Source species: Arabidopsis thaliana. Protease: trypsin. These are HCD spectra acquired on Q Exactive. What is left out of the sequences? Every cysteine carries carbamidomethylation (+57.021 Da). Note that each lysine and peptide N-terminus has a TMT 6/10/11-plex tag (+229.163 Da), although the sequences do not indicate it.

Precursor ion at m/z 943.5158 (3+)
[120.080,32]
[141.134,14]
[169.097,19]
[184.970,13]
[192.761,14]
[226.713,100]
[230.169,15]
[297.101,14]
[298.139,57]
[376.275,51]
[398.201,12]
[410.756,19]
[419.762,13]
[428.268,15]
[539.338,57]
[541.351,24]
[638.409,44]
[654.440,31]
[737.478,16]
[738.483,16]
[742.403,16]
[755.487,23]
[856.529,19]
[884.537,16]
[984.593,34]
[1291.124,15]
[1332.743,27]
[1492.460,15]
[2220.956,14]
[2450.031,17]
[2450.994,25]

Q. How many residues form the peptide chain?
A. Residue count: 21.

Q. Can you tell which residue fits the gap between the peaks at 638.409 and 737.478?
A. The distance between the peaks is 99.069, which fits the residue mass of valine (V), 99.068.

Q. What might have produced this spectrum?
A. PTLLTTQFSNPAEVTDFVVYK - high, 99%

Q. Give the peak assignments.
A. 539.338: y2 | 298.139: internal-PAE | 376.275: y1 | 638.409: y3 | 984.593: b7 | 120.080: immonium F | 654.440: b4 | 1332.743: b10 | 541.351: b3 | 755.487: b5 | 856.529: b6 | 169.097: internal-PA | 884.537: y5 | 737.478: y4 | 428.268: b2 | 230.169: whole tag

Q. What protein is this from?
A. Feruloyl CoA ortho-hydroxylase 1 (F6'H1, Q9LHN8), residues 3 to 23.